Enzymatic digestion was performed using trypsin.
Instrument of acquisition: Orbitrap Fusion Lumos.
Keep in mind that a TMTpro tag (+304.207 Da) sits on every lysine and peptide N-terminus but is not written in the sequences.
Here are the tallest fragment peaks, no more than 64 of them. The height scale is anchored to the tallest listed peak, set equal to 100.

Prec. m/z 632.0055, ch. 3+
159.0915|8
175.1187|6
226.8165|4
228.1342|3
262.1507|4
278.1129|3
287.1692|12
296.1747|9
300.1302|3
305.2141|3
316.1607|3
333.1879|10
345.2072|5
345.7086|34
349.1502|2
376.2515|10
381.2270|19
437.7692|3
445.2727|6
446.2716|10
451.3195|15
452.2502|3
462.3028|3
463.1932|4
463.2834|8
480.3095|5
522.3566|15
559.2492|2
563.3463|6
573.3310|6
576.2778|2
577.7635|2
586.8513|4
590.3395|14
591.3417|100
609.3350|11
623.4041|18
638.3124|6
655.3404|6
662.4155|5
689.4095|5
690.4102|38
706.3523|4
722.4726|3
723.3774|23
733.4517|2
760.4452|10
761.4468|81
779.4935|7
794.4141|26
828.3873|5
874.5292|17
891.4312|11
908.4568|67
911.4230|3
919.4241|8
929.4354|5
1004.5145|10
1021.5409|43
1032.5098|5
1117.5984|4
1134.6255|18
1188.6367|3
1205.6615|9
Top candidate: M[Oxidation]GEW[Trp->Kynurenin]TWGVTAK (0.40)
Peak identities:
159.0915|8 imm. W
175.1187|6 ?
226.8165|4 ?
228.1342|3 ?
262.1507|4 ?
278.1129|3 ?
287.1692|12 ?
296.1747|9 ?
300.1302|3 ?
305.2141|3 intact tag
316.1607|3 ?
333.1879|10 ?
345.2072|5 ?
345.7086|34 ?
349.1502|2 ?
376.2515|10 ?
381.2270|19 ?
437.7692|3 ?
445.2727|6 b2-CH4SO
446.2716|10 ?
451.3195|15 y1
452.2502|3 b1
462.3028|3 ?
463.1932|4 ?
463.2834|8 ?
480.3095|5 ?
522.3566|15 y2
559.2492|2 ?
563.3463|6 ?
573.3310|6 ?
576.2778|2 ?
577.7635|2 ?
586.8513|4 ?
590.3395|14 ?
591.3417|100 ?
609.3350|11 ?
623.4041|18 y3
638.3124|6 b3
655.3404|6 ?
662.4155|5 ?
689.4095|5 ?
690.4102|38 ?
706.3523|4 ?
722.4726|3 y4
723.3774|23 ?
733.4517|2 ?
760.4452|10 ?
761.4468|81 ?
779.4935|7 y5
794.4141|26 ?
828.3873|5 b4
874.5292|17 ?
891.4312|11 ?
908.4568|67 ?
911.4230|3 b5-H2O
919.4241|8 ?
929.4354|5 b5
1004.5145|10 ?
1021.5409|43 ?
1032.5098|5 ?
1117.5984|4 ?
1134.6255|18 ?
1188.6367|3 ?
1205.6615|9 ?